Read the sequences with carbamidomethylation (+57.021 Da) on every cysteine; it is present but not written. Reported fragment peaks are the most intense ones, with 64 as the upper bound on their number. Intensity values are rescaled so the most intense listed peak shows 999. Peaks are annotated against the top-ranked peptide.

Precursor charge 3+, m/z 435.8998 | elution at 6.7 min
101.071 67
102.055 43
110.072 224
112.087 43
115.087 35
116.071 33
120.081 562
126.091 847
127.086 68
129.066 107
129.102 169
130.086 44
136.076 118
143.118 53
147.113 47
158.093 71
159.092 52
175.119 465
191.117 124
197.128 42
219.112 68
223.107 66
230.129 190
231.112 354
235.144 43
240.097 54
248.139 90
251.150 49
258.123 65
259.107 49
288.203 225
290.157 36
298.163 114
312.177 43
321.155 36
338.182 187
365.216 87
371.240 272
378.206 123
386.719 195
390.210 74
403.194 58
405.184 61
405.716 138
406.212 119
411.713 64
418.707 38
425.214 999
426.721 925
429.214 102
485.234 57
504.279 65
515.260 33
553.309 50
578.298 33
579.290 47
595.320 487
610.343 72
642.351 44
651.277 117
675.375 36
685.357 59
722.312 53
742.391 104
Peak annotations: no ion series assigned
Possible peptides: no confident match
Observed mass: 1304.678 Da

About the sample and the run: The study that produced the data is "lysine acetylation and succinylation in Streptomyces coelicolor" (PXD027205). The sample was obtained from Streptomyces coelicolor. Mycelium from TSB with 50 mM glucose was lysed in urea buffer with deacetylase inhibitors, TCA-precipitated and trypsin-digested. Acetyl- or succinyl-lysine peptides were enriched with antibody beads and run by nanoLC-MS/MS, data-dependent top 20, on a Q Exactive Orbitrap. Recorded for this sample: strain: M145; material: mycelium cells; medium: TSB with 50 mM glucose; time: log phase, 2 days. The sample was digested using trypsin. Instrument used: Q Exactive HF-X. Fragmentation used: HCD.